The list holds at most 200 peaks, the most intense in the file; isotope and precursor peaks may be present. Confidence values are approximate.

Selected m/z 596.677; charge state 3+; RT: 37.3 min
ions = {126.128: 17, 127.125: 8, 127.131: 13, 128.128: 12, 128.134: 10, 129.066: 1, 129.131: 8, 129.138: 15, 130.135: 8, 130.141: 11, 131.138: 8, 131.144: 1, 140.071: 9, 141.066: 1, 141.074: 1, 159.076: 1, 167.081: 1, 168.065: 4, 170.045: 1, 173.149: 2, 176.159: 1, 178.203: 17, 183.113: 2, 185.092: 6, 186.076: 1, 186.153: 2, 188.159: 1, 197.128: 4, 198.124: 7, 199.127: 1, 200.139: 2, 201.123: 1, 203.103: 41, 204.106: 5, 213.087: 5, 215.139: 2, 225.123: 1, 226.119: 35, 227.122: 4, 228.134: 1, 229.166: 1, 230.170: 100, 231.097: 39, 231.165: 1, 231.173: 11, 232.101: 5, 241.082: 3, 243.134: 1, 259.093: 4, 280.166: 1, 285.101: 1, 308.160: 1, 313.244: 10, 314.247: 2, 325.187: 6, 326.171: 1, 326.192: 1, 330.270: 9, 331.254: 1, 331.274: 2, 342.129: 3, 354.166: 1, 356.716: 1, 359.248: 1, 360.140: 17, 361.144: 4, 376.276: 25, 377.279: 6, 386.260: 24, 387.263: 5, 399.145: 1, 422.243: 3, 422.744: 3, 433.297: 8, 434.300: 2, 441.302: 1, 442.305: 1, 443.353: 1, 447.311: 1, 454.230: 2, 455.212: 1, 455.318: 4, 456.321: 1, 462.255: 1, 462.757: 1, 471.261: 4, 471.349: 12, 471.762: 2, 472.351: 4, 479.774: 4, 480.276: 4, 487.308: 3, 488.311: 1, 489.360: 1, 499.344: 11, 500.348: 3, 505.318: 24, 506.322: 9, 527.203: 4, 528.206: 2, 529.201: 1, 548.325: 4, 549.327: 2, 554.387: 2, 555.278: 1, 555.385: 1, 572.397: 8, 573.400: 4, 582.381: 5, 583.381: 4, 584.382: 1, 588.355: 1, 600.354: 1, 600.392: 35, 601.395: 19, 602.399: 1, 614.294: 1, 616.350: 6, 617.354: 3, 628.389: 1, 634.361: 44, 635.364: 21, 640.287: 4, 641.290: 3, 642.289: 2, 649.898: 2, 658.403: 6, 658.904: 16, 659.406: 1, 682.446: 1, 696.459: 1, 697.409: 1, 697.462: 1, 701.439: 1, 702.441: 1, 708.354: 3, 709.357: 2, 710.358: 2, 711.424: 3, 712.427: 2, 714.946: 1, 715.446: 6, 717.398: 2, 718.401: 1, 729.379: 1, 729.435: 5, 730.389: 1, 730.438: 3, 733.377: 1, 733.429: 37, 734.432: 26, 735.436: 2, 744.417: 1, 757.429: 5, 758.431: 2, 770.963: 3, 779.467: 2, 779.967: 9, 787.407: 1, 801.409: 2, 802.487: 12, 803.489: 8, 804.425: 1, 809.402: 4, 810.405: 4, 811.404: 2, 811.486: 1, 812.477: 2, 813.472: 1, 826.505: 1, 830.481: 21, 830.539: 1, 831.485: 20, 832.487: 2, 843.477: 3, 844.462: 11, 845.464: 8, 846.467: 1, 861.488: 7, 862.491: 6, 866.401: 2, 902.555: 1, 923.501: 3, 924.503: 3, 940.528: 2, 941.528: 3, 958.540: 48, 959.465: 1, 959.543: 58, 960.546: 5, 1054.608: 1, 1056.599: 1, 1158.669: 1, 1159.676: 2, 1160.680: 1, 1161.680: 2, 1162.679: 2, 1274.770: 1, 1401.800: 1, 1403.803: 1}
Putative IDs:
  TEELK(tmt)PQVEEK(tmt) (confident)
Mods: a TMT 6/10/11-plex tag on K5 and a TMT 6/10/11-plex tag on K11; Molecular formula: C73[13C]8H136N16[15N]2O26; Explained intensity: 76%
Annotated peaks:
reporter 126.128
reporter 127.125
reporter 127.131
reporter 128.128
reporter 128.134
reporter 129.131
reporter 129.138
reporter 130.135
reporter 130.141
reporter 131.138
reporter 131.144
internal PQ-CO 198.124
internal PQ-CO isotope 199.127
internal QV-CO 200.139
a2+ 203.103
a2+ isotope 204.106
b2-H2O+ 213.087
internal EL-CO 215.139
internal EL-H2O 225.123
internal PQ 226.119
internal PQ isotope 227.122
internal QV 228.134
whole tag 230.170
b2+ 231.097
whole tag isotope 231.173
b2+ isotope 232.101
internal EE-H2O 241.082
internal EL 243.134
internal EE 259.093
internal PQV 325.187
internal PQV isotope 326.192
b3-H2O+ 342.129
y1-NH3+ 359.248
b3+ 360.140
b3+ isotope 361.144
y1+ 376.276
y1+ isotope 377.279
y5-H2O++ 422.243
y5-H2O++ isotope 422.744
internal LK(tmt)-CO 443.353
internal PQVE 454.230
b4-H2O+ 455.212
internal K(tmt)P 455.318
internal K(tmt)P isotope 456.321
y6-NH3++ 471.261
internal LK(tmt) 471.349
y6-NH3++ isotope 471.762
internal LK(tmt) isotope 472.351
y6++ 479.774
y6++ isotope 480.276
y2-H2O+ 487.308
y2-H2O+ isotope 488.311
y2+ 505.318
y2+ isotope 506.322
internal ELK(tmt)-H2O 582.381
internal ELK(tmt) 600.392
internal ELK(tmt) isotope 601.395
internal ELK(tmt) 2nd isotope 602.399
y3-H2O+ 616.350
y3-H2O+ isotope 617.354
y3+ 634.361
y3+ isotope 635.364
y7++ 658.403
internal K(tmt)PQV 682.446
internal LK(tmt)PQ 696.459
y8++ 714.946
internal EELK(tmt) 729.435
internal EELK(tmt) isotope 730.438
y4+ 733.429
y4+ isotope 734.432
y4+ 2nd isotope 735.436
y9++ 779.467
a5+ 802.487
a5+ isotope 803.489
b5-H2O+ 812.477
b5+ 830.481
b5+ isotope 831.485
b5+ 2nd isotope 832.487
y5-H2O+ 843.477
y5-NH3+ 844.462
y5-NH3+ isotope 845.464
y5-NH3+ 2nd isotope 846.467
y5+ 861.488
y5+ isotope 862.491
y6-H2O+ 940.528
y6-H2O+ isotope 941.528
y6+ 958.540
y6+ isotope 959.543
y6+ 2nd isotope 960.546

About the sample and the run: Source species: Mus musculus. Conditions of this sample: run type: fraction series; material: liver; genotype: Hlcs floxed; time: 24 h fasted; tmt mix: eGFP-injected control and iCre-injected Hlcs liver knockout; fraction: 22. Protease for the digest: trypsin. Note that the data were acquired on Orbitrap Fusion Lumos with HCD fragmentation.